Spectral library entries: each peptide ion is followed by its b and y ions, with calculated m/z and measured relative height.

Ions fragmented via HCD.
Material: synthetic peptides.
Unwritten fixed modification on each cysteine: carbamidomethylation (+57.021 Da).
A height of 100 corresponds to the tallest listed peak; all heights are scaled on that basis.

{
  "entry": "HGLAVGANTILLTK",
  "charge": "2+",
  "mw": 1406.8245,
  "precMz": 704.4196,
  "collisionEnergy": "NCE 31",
  "masses": [147.113,195.088,248.160,308.172,360.693,361.245,379.209,411.217,467.759,474.329,478.277,524.301,535.299,587.413,606.336,631.367,688.460,720.379,802.503,821.426,873.540,930.562,934.510,1029.630,1047.595,1100.667,1160.679,1213.751,1261.726,1270.773],
  "heights": [22.00,100.00,52.98,52.98,2.00,31.01,56.98,31.01,16.00,30.00,47.00,10.00,8.00,4.00,9.00,5.00,5.00,9.00,6.00,25.00,6.00,46.00,28.00,25.00,30.00,28.00,13.00,17.00,4.00,21.00],
  "annotation": ["y(1)","b(2)","y(2)","b(3)","b(8)^2","y(3)","b(4)","b(9)^2","b(10)^2","y(4)","b(5)","b(11)^2","b(6)","y(5)","b(7)","b(13)^2","y(6)","b(8)","y(7)","b(9)","y(8)","y(9)","b(10)","y(10)","b(11)","y(11)","b(12)","y(12)","b(13)","y(13)"]
}

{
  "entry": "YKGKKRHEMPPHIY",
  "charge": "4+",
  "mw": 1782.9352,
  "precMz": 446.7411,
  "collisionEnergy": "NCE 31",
  "masses": [182.081,292.166,295.165,300.184,313.668,343.198,386.878,419.229,432.224,449.772,451.580,477.282,497.266,498.266,514.293,529.277,534.961,540.965,579.814,626.330,628.340,654.338,676.866,745.396,746.896],
  "heights": [56.74,11.94,32.84,1.49,25.37,16.42,73.14,100.00,22.39,11.94,35.82,1.49,35.82,53.71,14.93,31.35,2.98,25.37,52.25,94.04,32.84,4.48,44.78,17.91,4.48],
  "annotation": ["y(1)","b(2)","y(2)","b(7)^3","y(5)^2","b(8)^3","b(9)^3","b(10)^3","y(3)","b(7)^2","b(11)^3","b(4)","b(12)^3","y(12)^3","b(8)^2","y(4)","b(13)^3","y(13)^3","b(9)^2","y(5)","b(10)^2","y(10)^2","b(11)^2","b(12)^2","y(12)^2"]
}

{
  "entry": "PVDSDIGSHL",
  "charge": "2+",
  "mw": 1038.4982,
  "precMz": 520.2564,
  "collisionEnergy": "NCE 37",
  "masses": [132.102,197.128,269.161,312.155,356.193,399.187,413.214,514.214,526.298,627.298,641.325,728.357,771.352,843.384,942.453],
  "heights": [2.00,38.99,100.00,28.00,27.00,3.00,50.00,18.99,38.99,2.00,9.00,23.00,2.00,56.98,28.00],
  "annotation": ["y(1)","b(2)","y(2)","b(3)","y(3)","b(4)","y(4)","b(5)","y(5)","b(6)","y(6)","y(7)","b(8)","y(8)","y(9)"]
}

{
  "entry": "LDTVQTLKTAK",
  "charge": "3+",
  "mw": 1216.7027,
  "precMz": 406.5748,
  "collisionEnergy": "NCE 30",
  "masses": [147.113,218.150,229.118,319.198,395.245,444.779,447.293,495.303,552.817,560.377,661.424,789.483,888.551],
  "heights": [35.55,10.00,41.11,33.33,24.44,32.23,34.45,31.10,47.78,28.88,92.24,100.00,24.44],
  "annotation": ["y(1)","y(2)","b(2)","y(3)","y(7)^2","y(8)^2","y(4)","y(9)^2","y(10)^2","y(5)","y(6)","y(7)","y(8)"]
}

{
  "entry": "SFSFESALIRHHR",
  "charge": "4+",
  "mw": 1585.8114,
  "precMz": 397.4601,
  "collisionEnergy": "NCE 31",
  "masses": [175.119,225.122,235.108,277.840,303.173,312.178,322.140,359.715,416.257,449.237,451.775,495.291,559.812,633.347,676.863,750.397],
  "heights": [54.98,7.00,48.00,4.00,7.00,6.00,8.00,15.00,38.99,11.00,30.00,96.00,100.00,18.01,7.00,5.00],
  "annotation": ["y(1)","y(3)^2","b(2)","y(6)^3","y(4)^2","y(2)","b(3)","y(5)^2","y(6)^2","y(3)","y(7)^2","y(8)^2","y(9)^2","y(10)^2","y(11)^2","y(12)^2"]
}

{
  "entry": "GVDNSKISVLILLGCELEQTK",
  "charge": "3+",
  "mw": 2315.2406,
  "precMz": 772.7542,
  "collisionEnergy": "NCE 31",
  "masses": [147.113,157.097,248.160,272.124,376.219,450.743,454.213,473.199,505.262,507.285,539.266,563.827,595.808,601.294,618.346,620.369,714.378,747.388,801.410,858.484,900.479,907.419,964.440,1013.563,1077.525,1085.575,1126.647,1190.609,1239.731,1303.693,1352.815],
  "heights": [11.00,3.00,11.00,1.00,11.00,4.00,4.00,2.00,18.99,23.00,3.00,15.00,2.00,6.00,16.00,5.00,11.00,11.00,5.00,2.00,27.00,23.00,100.00,54.98,33.01,1.00,33.01,11.00,11.00,3.00,2.00],
  "annotation": ["y(1)","b(2)","y(2)","b(3)","y(3)","b(9)^2","y(7)^2","b(5)","y(4)","b(10)^2","y(9)^2","b(11)^2","y(10)^2","b(6)","y(5)","b(12)^2","b(7)","y(6)","b(8)","y(15)^2","b(9)","y(7)","y(8)","b(10)","y(9)","b(20)^2","b(11)","y(10)","b(12)","y(11)","b(13)"]
}

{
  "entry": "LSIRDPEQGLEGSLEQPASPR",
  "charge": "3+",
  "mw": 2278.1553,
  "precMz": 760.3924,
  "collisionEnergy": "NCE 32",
  "masses": [175.119,201.123,264.150,272.172,359.204,406.219,430.241,470.248,470.309,498.759,527.294,555.301,585.336,619.822,648.333,655.352,691.849,748.391,784.395,811.431,897.479,939.489,983.485,984.511,996.511,1041.532,1109.595,1170.575,1238.638,1283.659,1295.659,1340.680,1382.691,1495.775,1624.818,1752.876],
  "heights": [5.00,8.00,12.00,22.00,15.00,2.00,7.00,4.00,6.00,26.00,100.00,7.00,15.00,6.00,5.00,41.99,3.00,2.00,58.01,21.00,22.00,20.00,1.00,16.00,43.99,52.00,18.99,29.00,9.00,1.00,7.00,5.00,5.00,1.00,3.00,2.00],
  "annotation": ["y(1)","b(2)","y(5)^2","y(2)","y(3)","b(7)^2","y(4)","b(8)^2","b(4)","b(9)^2","y(5)","b(10)^2","b(5)","b(11)^2","b(12)^2","y(6)","b(13)^2","b(14)^2","y(7)","b(7)","y(8)","b(8)","y(18)^2","y(9)","b(9)","y(10)","b(10)","y(11)","b(11)","y(12)","b(12)","y(13)","b(13)","b(14)","b(15)","b(16)"]
}

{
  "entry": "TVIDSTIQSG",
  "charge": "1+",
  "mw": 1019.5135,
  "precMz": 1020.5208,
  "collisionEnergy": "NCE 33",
  "masses": [201.123,291.130,314.207,429.234,516.266,617.314],
  "heights": [100.00,27.91,31.40,76.76,18.60,26.73],
  "annotation": ["b(2)","y(3)","b(3)","b(4)","b(5)","b(6)"]
}